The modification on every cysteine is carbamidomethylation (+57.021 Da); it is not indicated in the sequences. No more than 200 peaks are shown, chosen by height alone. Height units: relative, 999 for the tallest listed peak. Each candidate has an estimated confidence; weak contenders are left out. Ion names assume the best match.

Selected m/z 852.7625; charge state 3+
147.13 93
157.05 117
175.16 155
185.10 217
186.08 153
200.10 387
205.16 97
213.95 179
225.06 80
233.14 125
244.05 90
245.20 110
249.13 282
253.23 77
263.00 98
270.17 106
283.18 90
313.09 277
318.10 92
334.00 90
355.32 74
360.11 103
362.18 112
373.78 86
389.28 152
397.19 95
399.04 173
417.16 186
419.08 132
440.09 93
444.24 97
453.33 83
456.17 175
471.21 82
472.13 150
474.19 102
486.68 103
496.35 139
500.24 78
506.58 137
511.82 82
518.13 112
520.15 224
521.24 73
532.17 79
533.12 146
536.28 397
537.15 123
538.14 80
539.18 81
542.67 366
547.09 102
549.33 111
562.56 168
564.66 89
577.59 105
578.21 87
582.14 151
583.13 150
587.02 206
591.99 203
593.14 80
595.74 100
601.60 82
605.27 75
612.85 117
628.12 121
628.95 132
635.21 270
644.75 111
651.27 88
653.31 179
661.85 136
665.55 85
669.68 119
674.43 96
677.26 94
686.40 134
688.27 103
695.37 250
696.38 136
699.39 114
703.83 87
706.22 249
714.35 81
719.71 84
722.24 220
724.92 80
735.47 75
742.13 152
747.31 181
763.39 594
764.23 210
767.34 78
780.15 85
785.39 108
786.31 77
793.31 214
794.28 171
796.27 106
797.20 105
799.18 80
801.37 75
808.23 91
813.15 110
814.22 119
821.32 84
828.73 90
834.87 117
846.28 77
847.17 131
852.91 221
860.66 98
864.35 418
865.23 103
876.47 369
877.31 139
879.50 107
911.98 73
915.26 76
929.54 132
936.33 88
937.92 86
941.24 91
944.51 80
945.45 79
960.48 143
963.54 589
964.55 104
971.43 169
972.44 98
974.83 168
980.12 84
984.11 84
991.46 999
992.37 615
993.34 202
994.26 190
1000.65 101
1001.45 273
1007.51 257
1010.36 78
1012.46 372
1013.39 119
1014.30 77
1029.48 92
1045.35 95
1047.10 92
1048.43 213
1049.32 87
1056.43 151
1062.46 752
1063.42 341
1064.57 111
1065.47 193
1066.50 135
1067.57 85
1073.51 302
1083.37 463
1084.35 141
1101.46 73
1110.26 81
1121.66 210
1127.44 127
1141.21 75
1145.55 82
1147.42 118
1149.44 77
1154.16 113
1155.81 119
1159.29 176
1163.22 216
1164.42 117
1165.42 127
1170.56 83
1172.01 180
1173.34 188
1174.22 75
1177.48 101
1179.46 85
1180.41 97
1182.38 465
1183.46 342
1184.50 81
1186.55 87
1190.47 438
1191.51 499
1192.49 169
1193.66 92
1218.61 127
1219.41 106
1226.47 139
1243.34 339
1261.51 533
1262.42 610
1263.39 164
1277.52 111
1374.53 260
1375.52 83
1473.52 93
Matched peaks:
m/z 175.16: y1 +R
m/z 389.28: y3 +LT
m/z 520.15: y4 +M
m/z 635.21: y5 +D
m/z 763.39: y6 +Q
m/z 876.47: y7 +L
m/z 991.46: y8 +D
m/z 1062.46: y9 +A
m/z 1190.47: y10 +Q
m/z 1261.51: y11 +A
m/z 1374.53: y12 +I
m/z 249.13: b2 +TM(ox)
m/z 362.18: b3 +L
m/z 419.08: b4 +G
m/z 582.14: b5 +Y
m/z 695.37: b6 +L
m/z 796.27: b7 +T
m/z 1012.46: b9 +TD
m/z 1083.37: b10 +A
m/z 1182.38: b11 +V
m/z 591.99: b11^2+
m/z 1141.21: b21^2+
m/z 1191.51: b22^2+ +T
m/z 521.24: y4 isotope
m/z 696.38: b6 isotope
m/z 764.23: y6 isotope
m/z 877.31: y7 isotope
m/z 992.37: y8 isotope
m/z 1013.39: b9 isotope
m/z 1063.42: y9 isotope
m/z 1084.35: b10 isotope
m/z 1183.46: b11 isotope
m/z 1375.52: y12 isotope
Match: TM(ox)LGYLTTDAVIAQADLQDMLTR
Conf.: confident
Molecular formula: C109H182N28O38S2; Theoretical neutral mass: 2555.2611 Da; Precursor mass error: +1.8 ppm; Bonds covered: 20 of 22; Source protein: Arginine biosynthesis bifunctional protein ArgJ (argJ, D6GTX8); Organism: Filifactor alocis; Neutral mass: 2555.266 Da; Cleavage: one end was not made by the enzyme; Order not fixed by the main ion series: T1-M2, T8-D9

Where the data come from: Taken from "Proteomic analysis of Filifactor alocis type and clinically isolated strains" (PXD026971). The sample was prepared from Filifactor alocis. The sample: material: cells; medium: fastidious anaerobe agar; time: 3 days; extract: tryptic digest (PreOmics iST). Digestion was done with trypsin. Spectra from Orbitrap Fusion, fragmentation method HCD. MS2 resolution: low (0.5 m/z tolerance).